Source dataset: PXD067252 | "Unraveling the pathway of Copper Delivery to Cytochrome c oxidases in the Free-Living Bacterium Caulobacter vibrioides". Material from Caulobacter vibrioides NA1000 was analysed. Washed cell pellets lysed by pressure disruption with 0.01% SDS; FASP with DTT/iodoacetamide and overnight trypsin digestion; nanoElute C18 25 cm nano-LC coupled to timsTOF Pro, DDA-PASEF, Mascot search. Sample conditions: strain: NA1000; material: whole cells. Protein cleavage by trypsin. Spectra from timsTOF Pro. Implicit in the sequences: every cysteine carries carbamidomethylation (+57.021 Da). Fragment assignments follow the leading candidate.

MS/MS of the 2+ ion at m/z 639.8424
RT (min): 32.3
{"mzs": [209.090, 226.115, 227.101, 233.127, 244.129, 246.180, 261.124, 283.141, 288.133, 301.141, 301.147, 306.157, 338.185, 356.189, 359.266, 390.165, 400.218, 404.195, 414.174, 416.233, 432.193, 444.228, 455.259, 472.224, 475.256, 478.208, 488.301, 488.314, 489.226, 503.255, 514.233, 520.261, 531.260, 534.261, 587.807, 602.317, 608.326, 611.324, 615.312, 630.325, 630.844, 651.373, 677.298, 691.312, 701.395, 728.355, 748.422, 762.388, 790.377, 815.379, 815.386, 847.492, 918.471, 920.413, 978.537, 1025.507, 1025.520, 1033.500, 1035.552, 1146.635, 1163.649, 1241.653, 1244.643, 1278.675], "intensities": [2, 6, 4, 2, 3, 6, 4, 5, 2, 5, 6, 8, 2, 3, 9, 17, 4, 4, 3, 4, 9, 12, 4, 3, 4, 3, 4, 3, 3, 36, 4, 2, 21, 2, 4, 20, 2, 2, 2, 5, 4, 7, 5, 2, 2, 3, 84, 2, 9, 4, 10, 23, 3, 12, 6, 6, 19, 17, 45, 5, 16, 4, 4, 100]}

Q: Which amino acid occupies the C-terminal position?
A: That is lysine (K).

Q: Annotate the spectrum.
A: 226.115: b2-H2O | 227.101: b2-NH3 | 233.127: internal PY-CO | 244.129: b2 | 246.180: y2 | 261.124: internal PY | 283.141: b3-H2O | 301.147: b3 | 359.266: y3 | 390.165: internal PYE | 404.195: a4 | 414.174: b4-H2O | 416.233: internal KGMV | 432.193: b4 | 488.314: y4 | 514.233: b5-NH3 | 531.260: b5 | 602.317: internal PYEIV | 630.844: prec-H2O++ | 651.373: y5 | 748.422: y6 | 847.492: y7 | 920.413: b8 | 978.537: y8 | 1033.500: b9 | 1035.552: y9 | 1146.635: y10-NH3 | 1163.649: y10 | 1278.675: prec

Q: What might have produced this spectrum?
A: DKGMVPYEIVK (near certain)
Apparently also in the isolation window: VGVPISHLGDMR (2+), giving 306.157: y2 | 478.208: y4 | 728.355: y6 | 815.379: y7 | 1025.520: y9